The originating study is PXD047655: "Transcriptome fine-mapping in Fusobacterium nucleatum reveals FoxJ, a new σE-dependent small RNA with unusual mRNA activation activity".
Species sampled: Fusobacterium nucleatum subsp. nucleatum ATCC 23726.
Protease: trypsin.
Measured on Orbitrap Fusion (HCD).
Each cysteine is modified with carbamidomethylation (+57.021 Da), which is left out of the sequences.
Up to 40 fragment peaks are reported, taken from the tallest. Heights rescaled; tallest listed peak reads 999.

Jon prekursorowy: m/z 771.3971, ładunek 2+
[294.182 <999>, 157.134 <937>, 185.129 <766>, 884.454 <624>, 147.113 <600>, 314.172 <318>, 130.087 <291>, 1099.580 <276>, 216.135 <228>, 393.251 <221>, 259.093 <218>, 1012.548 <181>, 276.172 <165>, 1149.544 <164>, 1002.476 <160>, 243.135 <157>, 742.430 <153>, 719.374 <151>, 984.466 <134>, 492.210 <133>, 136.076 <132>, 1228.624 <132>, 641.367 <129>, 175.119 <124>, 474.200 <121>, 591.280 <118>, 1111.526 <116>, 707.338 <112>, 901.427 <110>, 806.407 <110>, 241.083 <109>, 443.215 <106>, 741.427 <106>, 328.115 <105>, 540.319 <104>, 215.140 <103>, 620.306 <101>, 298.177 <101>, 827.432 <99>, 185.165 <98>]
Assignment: ALEESKGGETFVFK
Conf.: confident
Formula: C70H108N16O23
Calculated monoisotopic mass: 1540.7773 Da
Backbone bonds with an ion: 11 of 13
From protein: UDP-N-acetylglucosamine 4,6-dehydratase (pseB, D5RFG3)
Position in protein: 221-234
Organism: Fusobacterium nucleatum
Observed mass: 1540.780 Da
Stretches of unproven order: A1-L2, G8-E9
Identified fragments:
y(1)-17: 130.087
y(1): 147.113
a(2): 157.134
b(2): 185.129
internal LE-28: 215.140
internal SK: 216.135
internal EE-18: 241.083
internal LE: 243.135
internal EE: 259.093
y(2)-18: 276.172
y(2): 294.182
b(3): 314.172
y(3): 393.251
b(4): 443.215
y(4): 540.319
y(5): 641.367
y(7): 827.432
y(8): 884.454
b(9): 901.427
b(10)-18: 984.466
b(10): 1002.476
y(9): 1012.548
y(10): 1099.580
b(11): 1149.544
y(11): 1228.624